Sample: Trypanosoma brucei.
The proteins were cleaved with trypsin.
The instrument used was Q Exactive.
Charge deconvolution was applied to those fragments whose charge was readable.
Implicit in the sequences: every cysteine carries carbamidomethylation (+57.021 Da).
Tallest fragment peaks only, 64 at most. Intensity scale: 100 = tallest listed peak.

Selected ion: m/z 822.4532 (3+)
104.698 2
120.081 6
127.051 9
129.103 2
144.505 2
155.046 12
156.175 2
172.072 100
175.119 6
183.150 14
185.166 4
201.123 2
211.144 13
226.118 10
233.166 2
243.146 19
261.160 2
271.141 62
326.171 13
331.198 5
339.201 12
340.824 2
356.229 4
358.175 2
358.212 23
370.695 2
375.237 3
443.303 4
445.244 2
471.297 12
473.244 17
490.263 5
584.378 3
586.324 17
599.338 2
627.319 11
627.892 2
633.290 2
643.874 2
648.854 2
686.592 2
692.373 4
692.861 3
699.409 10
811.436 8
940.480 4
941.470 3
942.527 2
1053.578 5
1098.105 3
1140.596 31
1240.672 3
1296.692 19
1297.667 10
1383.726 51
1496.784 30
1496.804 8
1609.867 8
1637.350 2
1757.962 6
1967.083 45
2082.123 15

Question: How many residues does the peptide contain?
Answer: Residues: 23.

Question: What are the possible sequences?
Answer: GNVIDPLFIISGVSLEALHDTVR [99%]

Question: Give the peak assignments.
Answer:
m/z 120.081: F immonium
m/z 155.046: b(2)-NH3
m/z 172.072: b(2)
m/z 175.119: y(1)
m/z 183.150: int(PL-CO)
m/z 201.123: int(IS)
m/z 211.144: int(PL)
m/z 233.166: int(LF-CO)
m/z 243.146: a(3)
m/z 261.160: int(LF)
m/z 271.141: b(3)
m/z 326.171: int(IDP)
m/z 358.212: y(3)-NH3
m/z 375.237: y(3)
m/z 471.297: int(PLFI)
m/z 473.244: y(4)-NH3
m/z 490.263: y(4)
m/z 584.378: int(PLFII)
m/z 627.319: y(5)
m/z 648.854: y(12)²⁺
m/z 692.373: y(13)²⁺
m/z 811.436: y(7)
m/z 940.480: y(8)
m/z 1053.578: y(9)
m/z 1098.105: y(20)²⁺
m/z 1140.596: y(10)
m/z 1296.692: y(12)
m/z 1383.726: y(13)
m/z 1496.804: y(14)
m/z 1609.867: y(15)
m/z 1967.083: y(18)
m/z 2082.123: y(19)

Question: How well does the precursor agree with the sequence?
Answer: The theoretical value, m/z 822.4515, yields a relative error of +2.1 ppm.

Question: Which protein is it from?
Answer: Valine--tRNA ligase, mitochondrial (Tb06.26G9.740, Q587B4), residues 572 to 594.

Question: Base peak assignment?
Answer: The identity of the m/z 172.072 peak is b(2): the first 2 residues (GN), charge 1+.

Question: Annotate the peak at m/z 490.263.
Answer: That's y(4) at m/z 490.263, in other words the last 4 residues (DTVR), charge 1+.